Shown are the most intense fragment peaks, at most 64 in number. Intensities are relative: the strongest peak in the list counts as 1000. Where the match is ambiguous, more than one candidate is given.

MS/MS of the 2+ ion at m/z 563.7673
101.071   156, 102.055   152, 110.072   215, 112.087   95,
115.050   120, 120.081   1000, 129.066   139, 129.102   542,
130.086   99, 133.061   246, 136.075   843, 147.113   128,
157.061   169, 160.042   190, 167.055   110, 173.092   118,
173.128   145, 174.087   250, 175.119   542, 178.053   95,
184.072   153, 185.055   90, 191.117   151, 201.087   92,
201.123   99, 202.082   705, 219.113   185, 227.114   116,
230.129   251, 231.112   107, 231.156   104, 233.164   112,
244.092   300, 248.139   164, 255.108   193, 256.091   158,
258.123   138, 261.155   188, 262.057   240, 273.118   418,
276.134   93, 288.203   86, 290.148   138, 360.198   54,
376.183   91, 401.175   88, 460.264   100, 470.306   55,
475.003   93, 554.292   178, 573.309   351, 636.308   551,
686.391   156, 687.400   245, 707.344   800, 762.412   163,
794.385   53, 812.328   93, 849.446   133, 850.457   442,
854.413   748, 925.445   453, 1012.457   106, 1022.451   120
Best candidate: NSAFAAFQDR
Assignment confidence: firm
Modified residues: none; Intensity explained: 51%; Backbone bonds with an ion: 6 of 9; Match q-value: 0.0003
Annotated peaks:
* 101.071 = imm(Q)
* 112.087 = imm(R-NH3)
* 120.081 = imm(F)
* 174.087 = a2
* 175.119 = y1
* 184.072 = b2-H2O
* 185.055 = b2-NH3
* 191.117 = internal AF-CO
* 202.082 = b2
* 219.113 = internal AF
* 244.092 = internal QD
* 248.139 = internal FQ-CO
* 255.108 = b3-H2O
* 256.091 = b3-NH3
* 273.118 = b3
* 276.134 = internal FQ
* 290.148 = y2
* 401.175 = y3-NH3
* 636.308 = y5
* 707.344 = y6
* 854.413 = y7
* 925.445 = y8

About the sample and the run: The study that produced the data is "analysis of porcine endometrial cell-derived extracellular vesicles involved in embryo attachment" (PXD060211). The sample comes from Sus scrofa domesticus. The study asks how hormone treatment of primary porcine endometrial cells changes the protein cargo of their secreted extracellular vesicles and their effect on embryo attachment. Vesicles from untreated cells and from cells treated with diestrus-like estradiol plus progesterone were compared by proteomics, with three biological replicates per group. Sample details: strain: primary endometrial cells; material: extracellular vesicles from cell culture medium; medium: DMEM without fetal bovine serum. The digest was prepared with trypsin. Recorded on Q Exactive.